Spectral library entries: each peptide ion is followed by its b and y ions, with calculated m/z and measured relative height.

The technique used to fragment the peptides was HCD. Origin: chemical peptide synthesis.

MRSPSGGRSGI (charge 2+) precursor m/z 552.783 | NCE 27
189.123(108) "y2+"
288.149(441) "b2+"
375.181(331) "b3+"
415.208(407) "b8++"
458.725(140) "b9++"
489.278(84) "y5+"
633.331(114) "y7+"
730.384(659) "y8+"
817.416(999) "y9+"

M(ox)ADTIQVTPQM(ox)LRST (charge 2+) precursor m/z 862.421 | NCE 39
219.080(999) "b2+"
334.107(547) "b3+"
363.199(99) "y3+"
435.154(584) "b4+"
476.283(170) "y4+"
548.238(57) "b5+"
623.318(64) "y5+"
676.297(38) "b6+"
848.429(332) "y7+"
949.477(220) "y8+"
1048.546(128) "y9+"
1176.604(142) "y10+"
1289.688(66) "y11+"

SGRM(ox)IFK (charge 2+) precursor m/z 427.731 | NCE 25
145.061(18) "b2+"
147.113(703) "y1+"
224.602(16) "b4++"
281.144(74) "b5++"
294.181(389) "y2+"
301.162(34) "b3+"
354.679(24) "b6++"
384.215(71) "y6++"
448.197(103) "b4+"
561.281(595) "b5+"
708.350(999) "b6+"

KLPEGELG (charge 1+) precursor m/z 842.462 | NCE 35
189.123(115) "y2+"
242.186(36) "b2+"
318.166(9) "y3+"
339.239(11) "b3+"
375.187(30) "y4+"
468.282(38) "b4+"
504.230(35) "y5+"
525.303(11) "b5+"
601.283(999) "y6+"
654.346(51) "b6+"
714.367(85) "y7+"
767.430(36) "b7+"

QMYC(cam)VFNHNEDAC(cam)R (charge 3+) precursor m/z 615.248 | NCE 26
175.119(71) "y1+"
260.106(114) "b2+"
406.187(172) "y3+"
423.170(105) "b3+"
451.183(206) "y7++"
508.204(250) "y8++"
521.214(122) "y4+"
581.738(802) "y9++"
631.273(774) "y10++"
650.256(145) "y5+"
711.288(847) "y11++"
764.299(283) "y6+"
792.820(999) "y12++"
858.340(162) "y13++"
901.358(102) "y7+"
1015.401(49) "y8+"

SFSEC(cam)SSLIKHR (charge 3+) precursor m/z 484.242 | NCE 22
175.119(6) "y1+"
235.108(103) "b2+"
312.178(16) "y2+"
322.140(6) "b3+"
420.756(6) "y7++"
440.273(5) "y3+"
500.771(68) "y8++"
565.293(66) "y9++"
608.809(999) "y10++"
682.343(30) "y11++"

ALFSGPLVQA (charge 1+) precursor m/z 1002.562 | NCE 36
185.128(999) "b2+"
218.114(765) "y2+"
317.182(559) "y3+"
332.197(525) "b3+"
419.229(203) "b4+"
476.250(267) "b5+"
527.319(681) "y5+"
573.303(551) "b6+"
686.387(298) "b7+"
785.456(98) "b8+"

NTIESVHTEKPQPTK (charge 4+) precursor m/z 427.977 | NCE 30
147.113(238) "y1+"
216.098(275) "b2+"
237.140(35) "y4++"
248.160(54) "y2+"
285.666(148) "y5++"
345.213(571) "y3+"
349.713(49) "y6++"
355.861(332) "y9+++"
388.884(48) "y10+++"
391.196(127) "b7++"
417.895(260) "y11+++"
455.565(344) "b12+++"
460.909(488) "y12+++"
464.759(355) "y8++"
498.603(55) "y13+++"
533.288(739) "y9++"
570.325(468) "y5+"
582.822(68) "y10++"
626.338(519) "y11++"
690.859(999) "y12++"
698.420(122) "y6+"
827.462(60) "y7+"
928.510(287) "y8+"
1065.569(34) "y9+"

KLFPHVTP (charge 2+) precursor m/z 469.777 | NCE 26
116.071(736) "y1+"
217.118(472) "y2+"
242.186(69) "b2+"
312.187(210) "b5++"
361.721(291) "b6++"
412.245(999) "b7++"
453.246(33) "y4+"
550.298(148) "y5+"
623.366(185) "b5+"
697.367(114) "y6+"
722.435(294) "b6+"
810.451(36) "y7+"
823.482(445) "b7+"

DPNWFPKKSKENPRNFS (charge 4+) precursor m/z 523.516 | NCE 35
106.050(583) "y1+"
213.087(271) "b2+"
253.118(108) "y2+"
310.661(167) "y5++"
327.130(107) "b3+"
367.683(15) "y6++"
402.879(26) "y10+++"
410.221(11) "b10+++"
445.577(58) "y11+++"
453.235(64) "b11+++"
477.928(910) "y12+++"
491.249(139) "b12+++"
496.251(103) "y8++"
507.264(18) "b8++"
513.209(45) "b4+"
526.951(535) "y13+++"
539.767(212) "y9++"
575.634(99) "b14+++"
588.978(365) "y14+++"
603.815(519) "y10++"
613.648(32) "b15+++"
620.315(557) "y5+"
626.992(824) "y15+++"
659.343(251) "y16+++"
667.862(234) "y11++"
716.389(999) "y12++"
734.358(177) "y6+"
736.370(26) "b12++"
789.923(408) "y13++"
863.401(139) "y7+"
882.963(56) "y14++"
939.984(29) "y15++"
991.496(26) "y8+"
1078.528(74) "y9+"
1206.623(24) "y10+"

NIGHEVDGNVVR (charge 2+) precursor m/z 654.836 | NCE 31
175.119(159) "y1+"
228.134(195) "b2+"
274.187(40) "y2+"
285.156(35) "b3+"
373.256(19) "y3+"
422.215(155) "b4+"
487.299(9) "y4+"
512.762(594) "y9++"
541.273(999) "y10++"
544.320(512) "y5+"
551.257(163) "b5+"
597.815(212) "y11++"
650.326(94) "b6+"
659.347(399) "y6+"
758.416(622) "y7+"
765.353(82) "b7+"
887.458(923) "y8+"
936.417(37) "b9+"
1024.517(228) "y9+"
1035.485(19) "b10+"
1081.538(758) "y10+"
1134.554(31) "b11+"

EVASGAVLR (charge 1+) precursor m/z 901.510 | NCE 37
175.119(999) "y1+"
229.118(254) "b2+"
288.203(126) "y2+"
300.155(156) "b3+"
387.271(67) "y3+"
444.209(173) "b5+"
515.246(430) "b6+"
515.330(55) "y5+"
602.362(96) "y6+"
614.314(113) "b7+"
673.399(52) "y7+"
772.468(206) "y8+"

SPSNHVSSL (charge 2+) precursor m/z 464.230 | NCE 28
110.071(12) "imm. H"
132.102(410) "y1+"
185.092(362) "b2+"
219.134(625) "y2+"
262.117(23) "b5++"
272.124(25) "b3+"
306.166(155) "y3+"
311.651(188) "b6++"
355.167(222) "b7++"
386.167(17) "b4+"
398.683(105) "b8++"
405.234(29) "y4+"
420.714(999) "y8++"
523.226(262) "b5+"
542.293(60) "y5+"
622.294(427) "b6+"
656.336(66) "y6+"
709.326(419) "b7+"
743.368(536) "y7+"
796.358(227) "b8+"
840.421(109) "y8+"

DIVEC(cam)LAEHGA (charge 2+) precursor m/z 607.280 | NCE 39
147.076(33) "y2+"
229.118(964) "b2+"
284.135(999) "y3+"
328.187(109) "b3+"
379.169(13) "y7++"
413.178(189) "y4+"
457.229(18) "b4+"
484.215(244) "y5+"
597.299(119) "y6+"
617.260(4) "b5+"
757.330(146) "y7+"
886.372(110) "y8+"
985.441(63) "y9+"